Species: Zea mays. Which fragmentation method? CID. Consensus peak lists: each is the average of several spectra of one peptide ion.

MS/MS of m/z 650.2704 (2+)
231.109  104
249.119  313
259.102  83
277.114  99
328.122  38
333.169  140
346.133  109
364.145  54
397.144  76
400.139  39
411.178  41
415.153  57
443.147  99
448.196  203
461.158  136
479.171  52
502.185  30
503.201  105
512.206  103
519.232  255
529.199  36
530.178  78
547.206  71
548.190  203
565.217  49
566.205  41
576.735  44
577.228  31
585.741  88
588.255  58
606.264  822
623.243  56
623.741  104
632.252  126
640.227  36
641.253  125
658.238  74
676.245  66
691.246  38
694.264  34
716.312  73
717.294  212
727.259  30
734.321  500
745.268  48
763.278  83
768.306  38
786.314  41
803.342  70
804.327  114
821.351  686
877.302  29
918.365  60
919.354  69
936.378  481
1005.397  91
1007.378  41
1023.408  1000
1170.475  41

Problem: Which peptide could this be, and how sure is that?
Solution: {"EFSDSQSADGEK": "very strong"}

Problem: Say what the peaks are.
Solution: 333.169: y(3), 448.196: y(4), 519.232: y(5), 606.264: y(6), 734.321: y(7), 821.351: y(8), 411.178: y(8)^2, 936.378: y(9), 1023.408: y(10), 512.206: y(10)^2, 1170.475: y(11), 585.741: y(11)^2, 277.114: b(2), 364.145: b(3), 479.171: b(4), 566.205: b(5), 694.264: b(6), 588.255: y(6)-H2O, 716.312: y(7)-H2O, 717.294: y(7)-NH3, 803.342: y(8)-H2O, 804.327: y(8)-NH3, 918.365: y(9)-H2O, 919.354: y(9)-NH3, 1005.397: y(10)-H2O, 503.201: y(10)-H2O^2, 576.735: y(11)-H2O^2, 577.228: y(11)-NH3^2, 259.102: b(2)-H2O, 346.133: b(3)-H2O, 461.158: b(4)-H2O, 548.190: b(5)-H2O, 676.245: b(6)-H2O, 763.278: b(7)-H2O, 249.119: a(2), 641.253: precursor-H2O^2

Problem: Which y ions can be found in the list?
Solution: y3, y4, y5, y6, y7, y8, y9, y10 and y11.